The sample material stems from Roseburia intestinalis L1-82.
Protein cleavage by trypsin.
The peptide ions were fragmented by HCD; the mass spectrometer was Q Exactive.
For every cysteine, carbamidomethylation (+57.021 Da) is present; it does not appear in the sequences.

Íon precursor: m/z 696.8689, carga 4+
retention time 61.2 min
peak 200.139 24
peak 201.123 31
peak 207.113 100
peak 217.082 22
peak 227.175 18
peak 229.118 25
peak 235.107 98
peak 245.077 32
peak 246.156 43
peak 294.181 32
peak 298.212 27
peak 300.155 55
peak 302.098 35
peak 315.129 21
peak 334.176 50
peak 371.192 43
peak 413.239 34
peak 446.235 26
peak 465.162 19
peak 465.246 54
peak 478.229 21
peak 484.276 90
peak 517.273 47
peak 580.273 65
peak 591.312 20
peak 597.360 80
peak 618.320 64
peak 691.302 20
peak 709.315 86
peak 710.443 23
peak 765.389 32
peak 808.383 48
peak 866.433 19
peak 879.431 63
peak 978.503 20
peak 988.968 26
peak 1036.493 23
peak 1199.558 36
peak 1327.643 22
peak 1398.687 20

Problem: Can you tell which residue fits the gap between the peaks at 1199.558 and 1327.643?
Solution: The spacing of 128.085 matches lysine (K), whose residue mass is 128.095.

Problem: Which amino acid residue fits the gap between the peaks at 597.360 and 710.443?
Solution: They sit 113.083 apart, and that matches leucine or isoleucine (L/I) (residue mass 113.084).

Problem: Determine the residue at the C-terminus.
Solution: Lysine, symbol K.

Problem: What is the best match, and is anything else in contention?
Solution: IAIADILVDEGYIAKYDIVEDGNFK (confident)

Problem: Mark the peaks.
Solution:
294.181  y2
298.212  b3
300.155  internal-IAD
302.098  internal-DEG
371.192  internal-AIAD
413.239  internal-IADI
465.162  internal-DEGY
465.246  y4
478.229  internal-AKYD
484.276  b5
580.273  y5
597.360  b6
691.302  y6-H2O
709.315  y6
710.443  b7
808.383  y7
866.433  y15(2+)
1036.493  y9
1199.558  y10
1327.643  y11
1398.687  y12
Looks chimeric with: SFVAGADISEMVNFTAAEAR, charge 3, m/z 696.00; its peaks: b2 235.107, y2 246.156, b3 334.176, y4 446.235, y5 517.273, y6 618.320, y7 765.389, y8 879.431, y9 978.503